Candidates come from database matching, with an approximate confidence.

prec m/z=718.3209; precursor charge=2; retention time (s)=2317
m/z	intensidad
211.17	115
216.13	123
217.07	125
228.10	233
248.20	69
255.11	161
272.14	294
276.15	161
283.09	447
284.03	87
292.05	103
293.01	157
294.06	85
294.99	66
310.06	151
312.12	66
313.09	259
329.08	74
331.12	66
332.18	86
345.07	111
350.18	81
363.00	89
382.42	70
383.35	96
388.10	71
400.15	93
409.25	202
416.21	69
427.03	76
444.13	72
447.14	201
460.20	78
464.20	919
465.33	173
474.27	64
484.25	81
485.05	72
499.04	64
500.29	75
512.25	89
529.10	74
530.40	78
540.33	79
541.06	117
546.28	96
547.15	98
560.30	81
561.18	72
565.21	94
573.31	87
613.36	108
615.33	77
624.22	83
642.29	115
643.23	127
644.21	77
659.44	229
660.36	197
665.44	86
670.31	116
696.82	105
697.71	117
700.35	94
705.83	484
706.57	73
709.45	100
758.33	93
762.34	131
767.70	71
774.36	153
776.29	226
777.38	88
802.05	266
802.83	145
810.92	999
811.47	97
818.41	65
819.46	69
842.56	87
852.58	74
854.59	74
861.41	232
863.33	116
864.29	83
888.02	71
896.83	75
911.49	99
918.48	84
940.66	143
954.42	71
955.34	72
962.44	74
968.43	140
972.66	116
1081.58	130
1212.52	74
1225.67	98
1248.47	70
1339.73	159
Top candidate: LNTDESPNTPGQY
Confidence: 99%
Modifications: none; Formula: C60H90N16O25; Calculated monoisotopic mass: 1434.6263 Da; Mass error: +0.7 ppm; Bonds covered: 8 of 12; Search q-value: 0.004; Measured neutral mass: 1434.627 Da; Specificity: one end was not made by the enzyme; Order not shown by the fragments: L1-N2, P7-N8, P10-G11, Q12-Y13
Fragment ions: y4 464.20; b2 228.10; y7 776.29; y4-NH3 447.14; y4 isotope 465.33; y2 310.06; b6-NH3 643.23; y8 863.33; b2-NH3 211.17; b6-H2O 642.29; y2-H2O 292.05; precursor-H2O^2+ 709.45; y5 565.21; y7-H2O 758.33; y7 isotope 777.38; b5 573.31; y8 isotope 864.29; b4-NH3 427.03; b3 329.08; b9-NH3 955.34; b4 444.13; b9-H2O 954.42; a4 416.21; b3-NH3 312.12

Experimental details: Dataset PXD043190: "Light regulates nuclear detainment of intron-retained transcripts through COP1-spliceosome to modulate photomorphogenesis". The sample material stems from Arabidopsis thaliana. Sample details: genotype: DCS6 overexpression (YFP tag); treatment: immunoprecipitation bait DCS6 (YFP tag). The enzyme used for digestion was trypsin. Instrument: Orbitrap Fusion, HCD. Fragment m/z values are accurate only to about 0.5.